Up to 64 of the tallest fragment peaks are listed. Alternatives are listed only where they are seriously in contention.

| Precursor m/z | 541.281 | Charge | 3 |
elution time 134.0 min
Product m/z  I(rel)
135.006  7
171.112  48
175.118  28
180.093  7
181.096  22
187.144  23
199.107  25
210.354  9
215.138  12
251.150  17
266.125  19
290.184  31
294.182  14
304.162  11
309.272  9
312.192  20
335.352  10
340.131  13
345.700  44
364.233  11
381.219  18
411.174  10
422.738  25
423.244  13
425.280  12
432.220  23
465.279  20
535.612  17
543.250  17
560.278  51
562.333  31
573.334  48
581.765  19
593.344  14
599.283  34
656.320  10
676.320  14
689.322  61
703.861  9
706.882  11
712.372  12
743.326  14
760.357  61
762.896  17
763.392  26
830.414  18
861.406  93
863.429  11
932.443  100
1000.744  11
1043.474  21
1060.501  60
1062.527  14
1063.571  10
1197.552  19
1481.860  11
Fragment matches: 175.118 [y1], 304.162 [y2], 432.220 [y3], 560.278 [y4], 689.322 [y5], 760.357 [y6], 861.406 [y7], 932.443 [y8], 1060.501 [y9], 1197.552 [y10], 599.283 [y10++], 712.372 [y12++], 762.896 [y13++], 199.107 [b2], 312.192 [b3], 425.280 [b4], 562.333 [b5], 345.700 [b6++], 381.219 [b7++], 543.250 [y4-NH3], 743.326 [y6-NH3], 1043.474 [y9-NH3], 703.861 [y12-NH3++], 181.096 [b2-H2O], 294.182 [b3-H2O], 422.738 [b8-H2O++], 171.112 [a2], 187.144 [int. TL-CO], 215.138 [int. TL], 251.150 [int. LH], 266.125 [int. HQ], 364.233 [int. LLH], 465.279 [int. TLLH], 763.392 [y13++ isotope]
First choice: PTLLHQATAEQQER
Probability correct: 99%
Chemical formula: C68H112N22O24; Calculated mass: 1620.8220 Da; Cleavages seen: 13 of 13; Stretches of unproven order: none

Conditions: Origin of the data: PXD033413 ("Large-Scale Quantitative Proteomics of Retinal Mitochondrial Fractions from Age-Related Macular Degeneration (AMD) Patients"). Sampled organism(s): Homo sapiens. The sample: material: retinal pigment epithelium, organelle-enriched fraction; clinical group: early AMD (Minnesota Grading System stage 2). The proteins were cleaved with trypsin. These spectra were measured on Orbitrap Fusion Lumos.